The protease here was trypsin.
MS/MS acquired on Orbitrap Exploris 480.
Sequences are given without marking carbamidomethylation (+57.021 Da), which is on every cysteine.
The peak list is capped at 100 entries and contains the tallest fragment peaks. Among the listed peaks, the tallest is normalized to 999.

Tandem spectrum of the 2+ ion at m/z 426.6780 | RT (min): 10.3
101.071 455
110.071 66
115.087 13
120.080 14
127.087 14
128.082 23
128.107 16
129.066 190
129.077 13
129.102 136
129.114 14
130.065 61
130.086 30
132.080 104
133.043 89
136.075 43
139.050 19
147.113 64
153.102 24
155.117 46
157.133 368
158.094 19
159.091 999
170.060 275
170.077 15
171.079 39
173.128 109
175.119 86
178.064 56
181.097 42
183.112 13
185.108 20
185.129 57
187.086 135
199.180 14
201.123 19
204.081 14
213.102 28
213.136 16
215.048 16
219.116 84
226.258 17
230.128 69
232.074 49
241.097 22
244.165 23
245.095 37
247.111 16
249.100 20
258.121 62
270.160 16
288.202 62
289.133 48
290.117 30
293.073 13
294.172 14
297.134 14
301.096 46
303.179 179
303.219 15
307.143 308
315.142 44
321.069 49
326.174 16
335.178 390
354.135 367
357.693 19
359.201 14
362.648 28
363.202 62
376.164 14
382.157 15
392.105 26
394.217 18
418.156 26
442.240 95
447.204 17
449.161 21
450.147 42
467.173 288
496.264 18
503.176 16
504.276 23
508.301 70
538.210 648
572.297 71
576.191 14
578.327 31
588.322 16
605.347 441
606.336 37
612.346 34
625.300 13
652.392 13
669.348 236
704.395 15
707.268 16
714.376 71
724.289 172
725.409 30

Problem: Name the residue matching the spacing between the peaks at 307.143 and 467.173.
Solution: The spacing comes out at 160.030. That corresponds to cysteine (C) with carbamidomethylation, residue mass 160.031.

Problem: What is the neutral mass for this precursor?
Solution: 851.341 Da, from (m/z − 1.00728) × 2.

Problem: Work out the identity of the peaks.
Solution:
| m/z | ion |
|---|---|
| 147.113 | y1 |
| 307.143 | y2 |
| 467.173 | y3 |
| 538.210 | y4 |
| 724.289 | y5 |
| 362.648 | y5(2+) |
| 129.066 | b2 |
| 315.142 | b3 |
| 129.102 | y1-H2O |
| 130.086 | y1-NH3 |
| 289.133 | y2-H2O |
| 290.117 | y2-NH3 |
| 449.161 | y3-H2O |
| 450.147 | y3-NH3 |
| 707.268 | y5-NH3 |
| 354.135 | y5-NH3(2+) |
| 297.134 | b3-H2O |
| 101.071 | a2 |
| 204.081 | internal AC-CO |
| 230.128 | internal AW-CO |
| 232.074 | internal AC |
| 258.121 | internal AW |
| 293.073 | internal CC-CO |
| 321.069 | internal CC |
| 392.105 | internal ACC |
| 418.156 | internal WAC |
| 133.043 | imm C(cam) |
| 159.091 | imm W |

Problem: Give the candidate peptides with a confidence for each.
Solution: GAWACCK
Certainty: firm, 99%
Also possible: none in contention

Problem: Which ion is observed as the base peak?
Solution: The identity of the m/z 159.091 peak is imm W: the immonium ion of tryptophan.

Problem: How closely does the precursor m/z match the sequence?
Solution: theoretical_mz=426.6782; error=-0.4 ppm.

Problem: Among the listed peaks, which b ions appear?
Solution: b2 and b3.